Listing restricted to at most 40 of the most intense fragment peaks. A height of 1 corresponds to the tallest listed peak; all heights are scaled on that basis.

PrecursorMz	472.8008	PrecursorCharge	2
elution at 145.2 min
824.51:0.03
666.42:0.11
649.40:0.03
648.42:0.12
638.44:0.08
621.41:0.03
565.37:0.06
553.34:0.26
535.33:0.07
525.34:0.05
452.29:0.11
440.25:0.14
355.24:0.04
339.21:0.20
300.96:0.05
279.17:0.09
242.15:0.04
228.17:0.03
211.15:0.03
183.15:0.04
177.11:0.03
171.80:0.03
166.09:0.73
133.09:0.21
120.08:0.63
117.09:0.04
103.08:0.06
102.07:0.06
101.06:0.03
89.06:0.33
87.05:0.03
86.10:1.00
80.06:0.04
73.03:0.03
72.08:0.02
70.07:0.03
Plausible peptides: {"QLPTLILF": "confident, 99%"}
Molecular formula: C47H77N9O11
Calculated monoisotopic mass: 943.5743 Da
Backbone bonds with an ion: 6 of 7
Taxon: Homo sapiens
Order taken from the database: Q1-L2
Assigned peaks: 70.07 Imm-P, 86.10 Imm-L/I, 120.08 Imm-F, 166.09 y1, 183.15 int. LP-CO, 211.15 int. LP, 242.15 b2, 279.17 y2, 339.21 b3, 440.25 b4, 535.33 b5-H2O, 553.34 b5, 648.42 b6-H2O, 649.40 b6-NH3, 666.42 b6

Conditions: Sampled organism(s): Homo sapiens. Recorded for this sample: strain: HK-2; material: cells. Digestion: trypsin. The peptide ions were fragmented by HCD; the mass spectrometer was Q Exactive.